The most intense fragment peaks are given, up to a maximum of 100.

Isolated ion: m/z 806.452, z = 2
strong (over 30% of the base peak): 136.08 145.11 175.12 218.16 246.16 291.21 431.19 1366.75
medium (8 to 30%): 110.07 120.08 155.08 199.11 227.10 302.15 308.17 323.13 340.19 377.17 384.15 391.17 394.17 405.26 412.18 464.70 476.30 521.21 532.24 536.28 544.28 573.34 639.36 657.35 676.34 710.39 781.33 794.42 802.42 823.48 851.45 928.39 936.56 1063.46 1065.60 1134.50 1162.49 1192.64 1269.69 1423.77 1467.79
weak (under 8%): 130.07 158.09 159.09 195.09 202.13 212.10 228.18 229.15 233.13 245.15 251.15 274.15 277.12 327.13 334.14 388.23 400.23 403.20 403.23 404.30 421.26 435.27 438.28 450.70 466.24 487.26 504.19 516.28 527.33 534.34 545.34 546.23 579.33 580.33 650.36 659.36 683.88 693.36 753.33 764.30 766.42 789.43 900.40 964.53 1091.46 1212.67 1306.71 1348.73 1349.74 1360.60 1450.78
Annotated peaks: 175.12 [y1 +R], 403.23 [y3 +LD], 573.34 [y5 +GL], 710.39 [y6 +H], 823.48 [y7 +I], 936.56 [y8 +I], 1065.60 [y9 +E], 1212.67 [y10 +F], 1269.69 [y11 +G], 1366.75 [y12 +P], 683.88 [y12 2+], 246.16 [b1 +(+144.10)-T], 400.23 [b3 +PG], 676.34 [b5 +FE], 789.43 [b6 +I], 158.09 [y1-NH3], 693.36 [y6-NH3], 1348.73 [y12-H2O], 218.16 [a1], 302.15 [internal-PGF], 308.17 [internal-IHG], 334.14 [internal-GFE], 421.26 [internal-IIHG], 431.19 [internal-PGFE], 544.28 [internal-PGFEI], 657.35 [internal-PGFEII], 110.07 [H immonium], 120.08 [F immonium], 145.11 [tag ion], 1349.74 [y12-H2O 13C]
Rank 1: (+144.10)-TPGFEIIHGLLDR
Confidence in the match: 0.99
Modifications: an iTRAQ 4-plex tag on the N-terminus
Chemical formula: C71[13C]3H118N19[15N]O20
Explained intensity: 48%
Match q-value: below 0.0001
Protein: Phenylalanine--tRNA ligase beta subunit (Farsb, Q9WUA2)
Protein's organism: Mus musculus
Observed mass: 1610.889 Da

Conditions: The sample was obtained from Mus musculus. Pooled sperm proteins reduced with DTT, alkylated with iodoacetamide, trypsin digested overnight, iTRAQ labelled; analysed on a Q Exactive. Digestion enzyme: trypsin. Instrument | Q Exactive.